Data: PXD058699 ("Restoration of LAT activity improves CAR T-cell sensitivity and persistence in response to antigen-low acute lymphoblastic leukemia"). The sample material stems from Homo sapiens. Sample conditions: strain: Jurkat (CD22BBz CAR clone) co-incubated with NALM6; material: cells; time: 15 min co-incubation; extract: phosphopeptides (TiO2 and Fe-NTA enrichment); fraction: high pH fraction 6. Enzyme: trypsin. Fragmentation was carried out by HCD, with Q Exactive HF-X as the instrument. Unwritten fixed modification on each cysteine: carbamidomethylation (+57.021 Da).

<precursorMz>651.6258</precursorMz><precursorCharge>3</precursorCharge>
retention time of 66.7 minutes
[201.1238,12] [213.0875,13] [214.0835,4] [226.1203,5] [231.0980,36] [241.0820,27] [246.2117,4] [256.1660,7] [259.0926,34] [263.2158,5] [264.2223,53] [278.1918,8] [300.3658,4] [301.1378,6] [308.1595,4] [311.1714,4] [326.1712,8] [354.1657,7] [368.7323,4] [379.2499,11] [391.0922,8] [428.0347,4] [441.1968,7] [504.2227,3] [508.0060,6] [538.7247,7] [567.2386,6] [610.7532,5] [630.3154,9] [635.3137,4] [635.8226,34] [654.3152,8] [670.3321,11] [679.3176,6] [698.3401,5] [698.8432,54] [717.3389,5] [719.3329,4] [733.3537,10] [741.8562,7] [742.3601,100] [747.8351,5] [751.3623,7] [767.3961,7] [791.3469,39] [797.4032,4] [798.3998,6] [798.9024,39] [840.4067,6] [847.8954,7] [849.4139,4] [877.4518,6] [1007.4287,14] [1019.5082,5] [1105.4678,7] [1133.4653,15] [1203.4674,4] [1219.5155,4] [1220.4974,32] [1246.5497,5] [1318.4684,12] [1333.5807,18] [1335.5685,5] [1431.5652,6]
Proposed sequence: EEISGS(ph)PER(+6)DICDDIK(+4)
P(correct): 99%
Modifications: phosphorylation on S6, a heavy SILAC label on R9 and a SILAC label on K16
Theoretical neutral mass: 1951.8479 Da
Precursor mass error: +3.9 ppm
Intensity explained: 62%
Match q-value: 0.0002
Species: Homo sapiens
Order taken from the database: P7-D10, C12-D13, I15-K16
Peak identities:
[201.1238,12][internal IS] [213.0875,13][n/a] [214.0835,4][n/a] [226.1203,5][n/a] [231.0980,36][a2] [241.0820,27][b2-H2O] [246.2117,4][y2-H2O] [256.1660,7][n/a] [259.0926,34][b2] [263.2158,5][n/a] [264.2223,53][y2] [278.1918,8][n/a] [300.3658,4][n/a] [301.1378,6][n/a] [308.1595,4][n/a] [311.1714,4][n/a] [326.1712,8][n/a] [354.1657,7][b3-H2O] [368.7323,4][n/a] [379.2499,11][y3] [391.0922,8][internal CDD] [428.0347,4][n/a] [441.1968,7][b4-H2O] [504.2227,3][n/a] [508.0060,6][n/a] [538.7247,7][n/a] [567.2386,6][n/a] [610.7532,5][n/a] [630.3154,9][n/a] [635.3137,4][n/a] [635.8226,34][y10²⁺] [654.3152,8][y5] [670.3321,11][y11-H3PO4²⁺] [679.3176,6][n/a] [698.3401,5][n/a] [698.8432,54][y12-H3PO4²⁺] [717.3389,5][n/a] [719.3329,4][y11²⁺] [733.3537,10][n/a] [741.8562,7][n/a] [742.3601,100][y13-H3PO4²⁺] [747.8351,5][y12²⁺] [751.3623,7][n/a] [767.3961,7][y6] [791.3469,39][y13²⁺] [797.4032,4][n/a] [798.3998,6][n/a] [798.9024,39][y14-H3PO4²⁺] [840.4067,6][n/a] [847.8954,7][y14²⁺] [849.4139,4][n/a] [877.4518,6][n/a] [1007.4287,14][n/a] [1019.5082,5][n/a] [1105.4678,7][n/a] [1133.4653,15][n/a] [1203.4674,4][n/a] [1219.5155,4][n/a] [1220.4974,32][n/a] [1246.5497,5][n/a] [1318.4684,12][n/a] [1333.5807,18][n/a] [1335.5685,5][n/a] [1431.5652,6][n/a]